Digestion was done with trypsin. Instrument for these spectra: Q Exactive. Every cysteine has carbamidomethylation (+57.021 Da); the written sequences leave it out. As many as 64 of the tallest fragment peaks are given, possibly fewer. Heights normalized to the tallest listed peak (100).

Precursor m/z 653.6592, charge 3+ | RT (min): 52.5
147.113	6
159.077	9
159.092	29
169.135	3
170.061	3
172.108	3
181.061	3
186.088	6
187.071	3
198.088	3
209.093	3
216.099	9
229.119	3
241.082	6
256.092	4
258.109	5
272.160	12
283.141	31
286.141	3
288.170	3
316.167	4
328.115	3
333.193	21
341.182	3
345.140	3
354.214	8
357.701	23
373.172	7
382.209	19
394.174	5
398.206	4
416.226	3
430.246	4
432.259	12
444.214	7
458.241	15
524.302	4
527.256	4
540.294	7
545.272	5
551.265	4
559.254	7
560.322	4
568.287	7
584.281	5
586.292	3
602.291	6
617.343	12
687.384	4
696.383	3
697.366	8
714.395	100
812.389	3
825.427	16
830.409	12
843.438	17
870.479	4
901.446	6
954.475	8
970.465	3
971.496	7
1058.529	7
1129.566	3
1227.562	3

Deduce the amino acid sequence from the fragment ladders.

From precursor m/z 653.6592 and charge 3+, the neutral mass comes to 1957.956 Da.

y series, read from the C-terminus, starting from water plus a proton (19.018):
y1 147.113: +128.095 = K
y2 333.193: +186.080 = W
y3 432.259: +99.066 = V
y4 560.322: +128.063 = Q
y5 617.343: +57.021 = G
y6 714.395: +97.052 = P
y7 843.438: +129.043 = E
y8 971.496: +128.058 = Q
y9 1058.529: +87.033 = S
y10 1129.566: +71.037 = A
End of the y ladder to MH+: 829.40 = residues not identified by this step

Start at 1.007 (a proton) and follow the b series from the N-terminus:
b2 159.077: +158.070 = a gap consistent with A + S, or G + T
b3 272.160: +113.083 = L/I
b4 458.241: +186.081 = W
b5 545.272: +87.031 = S
b6 602.291: +57.019 = G
b8 830.409: +228.118 = a gap consistent with D + L/I, or E + V
b9 901.446: +71.037 = A

Result: [158.070 Da]LWSG[228.118 Da]ASQEPGQVWK, incomplete where a mass is shown. L is written for L/I.

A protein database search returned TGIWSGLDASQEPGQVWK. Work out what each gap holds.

- TG: calculated 158.069, observed 158.070
- LD: calculated 228.111, observed 228.118
Its calculated mass is 1957.953 Da, and the precursor gives 1957.956.

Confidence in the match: near certain, 99%
Fragment annotation:
- 714.40: y6
- 283.14: PGQ internal
- 159.09: immonium W
- 357.70: y6 2+
- 333.19: y2
- 382.21: PGQV internal
- 843.44: y7
- 825.43: y7-H2O
- 458.24: b4
- 272.16: b3
- 617.34: y5
- 830.41: b8
- 432.26: y3
- 216.10: SQ internal
- 159.08: b2
- 954.48: y8-NH3
- 697.37: b7-H2O
- 568.29: PGQVW internal
- 971.50: y8
- 373.17: SGLD internal
- 1058.53: y9
- 147.11: y1
- 901.45: b9
- 602.29: b6
- 186.09: GQ internal
- 545.27: b5
- 258.11: QE internal
- 584.28: b6-H2O
- 560.32: y4
- 316.17: y2-NH3
- 430.25: a4
- 1227.56: b12-H2O
- 345.14: SQE internal
- 1129.57: y10
- 812.39: b8-H2O
- 187.07: DA internal
- 286.14: GLD internal
- 229.12: LD internal
- 970.47: b10-H2O
- 198.09: SQ-H2O internal